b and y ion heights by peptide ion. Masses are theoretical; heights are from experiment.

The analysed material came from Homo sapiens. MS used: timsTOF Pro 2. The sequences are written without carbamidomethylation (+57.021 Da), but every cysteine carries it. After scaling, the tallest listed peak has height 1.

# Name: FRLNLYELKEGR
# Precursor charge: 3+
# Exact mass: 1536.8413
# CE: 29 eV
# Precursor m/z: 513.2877
304.177 / 0.065 "b2"
361.183 / 1.000 "y3"
417.261 / 0.144 "b3"
489.278 / 0.328 "y4"
504.280 / 0.214 "y8++"
531.304 / 0.612 "b4"
602.362 / 0.428 "y5"
644.388 / 0.741 "b5"
682.372 / 0.104 "b11++"
731.405 / 0.567 "y6"
807.451 / 0.239 "b6"
894.468 / 0.124 "y7"
936.494 / 0.050 "b7"
1007.552 / 0.134 "y8"
1049.578 / 0.055 "b8"

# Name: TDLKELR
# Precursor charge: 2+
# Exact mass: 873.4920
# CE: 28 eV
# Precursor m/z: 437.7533
217.082 / 0.089 "b2"
288.203 / 0.675 "y2"
417.246 / 0.984 "y3"
545.341 / 0.918 "y4"
587.304 / 0.187 "b5"
658.425 / 1.000 "y5"
773.452 / 0.236 "y6"

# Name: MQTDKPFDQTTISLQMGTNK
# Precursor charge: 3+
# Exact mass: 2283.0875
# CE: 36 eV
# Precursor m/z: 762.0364
260.106 / 0.724 "b2"
261.156 / 0.352 "y2"
361.154 / 0.448 "b3"
362.203 / 0.469 "y3"
419.225 / 0.552 "y4"
424.702 / 0.490 "b7++"
476.181 / 0.090 "b4"
482.216 / 0.310 "b8++"
546.245 / 0.379 "b9++"
546.790 / 0.331 "y10++"
550.265 / 0.407 "y5"
596.769 / 0.262 "b10++"
604.276 / 0.483 "b5"
647.293 / 1.000 "b11++"
678.324 / 0.345 "y6"
701.329 / 0.338 "b6"
703.835 / 0.627 "b12++"
747.351 / 0.642 "b13++"
791.408 / 0.193 "y7"
792.390 / 0.338 "y14++"
840.917 / 0.255 "y15++"
848.397 / 0.138 "b7"
878.440 / 0.766 "y8"
904.964 / 0.145 "y16++"
933.442 / 0.379 "b16++"
962.478 / 0.276 "y17++"
963.424 / 0.241 "b8"
991.524 / 0.510 "y9"
1013.002 / 0.159 "y18++"
1069.498 / 0.517 "b19++"
1091.483 / 0.076 "b9"
1092.572 / 0.359 "y10"
1192.530 / 0.138 "b10"
1193.620 / 0.152 "y11"
1293.578 / 0.262 "b11"
1321.678 / 0.365 "y12"
1680.826 / 0.069 "y15"

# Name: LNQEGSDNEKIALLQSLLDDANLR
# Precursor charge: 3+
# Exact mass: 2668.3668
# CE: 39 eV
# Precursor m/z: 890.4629
288.203 / 0.606 "y2"
356.193 / 0.697 "b3"
402.246 / 0.556 "y3"
473.283 / 0.303 "y4"
485.235 / 0.515 "b4"
572.801 / 0.424 "y10++"
588.310 / 0.626 "y5"
614.794 / 0.606 "b11++"
650.312 / 0.495 "b12++"
703.337 / 0.707 "y6"
706.854 / 0.515 "b13++"
744.316 / 0.101 "b7"
763.396 / 0.495 "b14++"
816.421 / 0.869 "y7"
827.426 / 0.444 "b15++"
870.942 / 0.444 "b16++"
929.505 / 0.273 "y8"
984.026 / 0.515 "b18++"
1016.537 / 1.000 "y9"
1041.539 / 0.101 "b19++"
1064.566 / 0.283 "y19++"
1093.077 / 0.586 "y20++"
1144.596 / 0.424 "y10"
1157.598 / 0.222 "y21++"
1221.627 / 0.222 "y22++"
1257.680 / 0.111 "y11"
1278.649 / 0.273 "y23++"
1299.618 / 0.111 "b12"
1412.702 / 0.101 "b13"
1525.786 / 0.222 "b14"
1682.980 / 0.101 "y15"

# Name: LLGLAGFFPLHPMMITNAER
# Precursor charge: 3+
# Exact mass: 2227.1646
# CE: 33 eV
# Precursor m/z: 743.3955
227.175 / 0.099 "b2"
284.197 / 0.656 "b3"
397.281 / 0.435 "b4"
468.318 / 0.847 "b5"
531.757 / 0.191 "y9++"
600.287 / 0.466 "y10++"
672.408 / 0.366 "b7"
703.373 / 0.260 "y6"
705.355 / 0.527 "y12++"
778.889 / 0.557 "y13++"
819.476 / 0.336 "b8"
834.414 / 0.153 "y7"
852.423 / 0.443 "y14++"
880.934 / 1.000 "y15++"
916.453 / 0.389 "y16++"
965.454 / 0.191 "y8"
972.995 / 0.382 "y17++"
1001.505 / 0.595 "y18++"
1062.507 / 0.099 "y9"
1199.566 / 0.160 "y10"
1409.703 / 0.244 "y12"
1556.771 / 0.405 "y13"

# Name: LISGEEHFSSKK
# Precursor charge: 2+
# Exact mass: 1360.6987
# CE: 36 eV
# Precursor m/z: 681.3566
362.240 / 0.268 "y3"
596.340 / 0.244 "y5"
733.399 / 0.244 "y6"
862.442 / 1.000 "y7"
1048.506 / 0.659 "y9"
1135.538 / 0.927 "y10"
1248.622 / 0.268 "y11"

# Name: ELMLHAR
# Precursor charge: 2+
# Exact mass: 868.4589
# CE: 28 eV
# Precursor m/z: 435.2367
243.134 / 0.406 "b2"
246.156 / 0.784 "y2"
374.174 / 0.099 "b3"
383.215 / 1.000 "y3"
496.299 / 0.631 "y4"
627.340 / 0.748 "y5"
740.424 / 0.694 "y6"

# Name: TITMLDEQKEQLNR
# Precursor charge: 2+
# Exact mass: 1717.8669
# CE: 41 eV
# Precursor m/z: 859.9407
316.187 / 0.428 "b3"
402.246 / 0.242 "y3"
447.227 / 1.000 "b4"
530.305 / 0.450 "y4"
560.311 / 0.626 "b5"
659.347 / 0.549 "y5"
675.338 / 0.308 "b6"
787.442 / 0.275 "y6"
915.501 / 0.154 "y7"
932.439 / 0.539 "b8"
1044.543 / 0.143 "y8"
1159.570 / 0.901 "y9"
1189.577 / 0.417 "b10"
1272.654 / 0.703 "y10"
1403.695 / 0.341 "y11"
1430.720 / 0.121 "b12"
1504.742 / 0.483 "y12"